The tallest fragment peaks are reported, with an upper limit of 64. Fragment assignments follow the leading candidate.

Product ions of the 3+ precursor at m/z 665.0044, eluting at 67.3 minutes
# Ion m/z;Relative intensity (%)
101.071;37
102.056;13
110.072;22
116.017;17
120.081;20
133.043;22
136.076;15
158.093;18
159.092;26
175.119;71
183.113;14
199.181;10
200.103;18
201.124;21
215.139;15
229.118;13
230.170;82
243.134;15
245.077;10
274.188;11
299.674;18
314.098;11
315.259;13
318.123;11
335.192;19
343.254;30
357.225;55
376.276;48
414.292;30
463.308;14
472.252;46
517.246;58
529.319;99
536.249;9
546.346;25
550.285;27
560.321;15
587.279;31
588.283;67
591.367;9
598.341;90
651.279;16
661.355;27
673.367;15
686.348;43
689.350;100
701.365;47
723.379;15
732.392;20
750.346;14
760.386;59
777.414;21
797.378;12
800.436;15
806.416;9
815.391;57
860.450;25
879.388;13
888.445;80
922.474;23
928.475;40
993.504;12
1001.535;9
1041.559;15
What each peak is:
175.119,y1 +R
274.188,y2 +V
536.249,y4 +DM(ox)
651.279,y5 +D
750.346,y6 +V
879.388,y7 +E
343.254,b1 +(tmt)-L
414.292,b2 +A
529.319,b3 +D
689.350,b4 +C(cam)
760.386,b5 +A
888.445,b6 +Q
1001.535,b7 +L
158.093,y1-NH3
357.225,y3-CH4SO
472.252,y4-CH4SO
587.279,y5-CH4SO
686.348,y6-CH4SO
815.391,y7-CH4SO
928.475,y8-CH4SO
1041.559,y9-CH4SO
315.259,a1
661.355,a4
732.392,a5
860.450,a6
101.071,imm Q
102.056,imm E
133.043,imm C(cam)
230.170,tag ion
Peptide candidates:
  (tmt)-LADC(cam)AQLLEVDDM(ox)VR: 99%
Mods: a TMT 6/10/11-plex tag on the N-terminus, carbamidomethylation on C4 and oxidation on M13 | Calculated mass: 1991.9859 Da | Precursor error: +2.7 ppm | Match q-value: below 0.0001 | Protein: Smoothelin-like protein 1 (Smtnl1, Q99LM3) | Protein positions: 414-428 | Measured neutral mass: 1991.991 Da

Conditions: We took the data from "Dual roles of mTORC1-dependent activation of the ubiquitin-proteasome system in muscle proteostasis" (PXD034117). The biological source of the sample is Mus musculus. Sample conditions: material: skeletal muscle. For digestion, trypsin was used. Acquisition instrument: Q Exactive HF.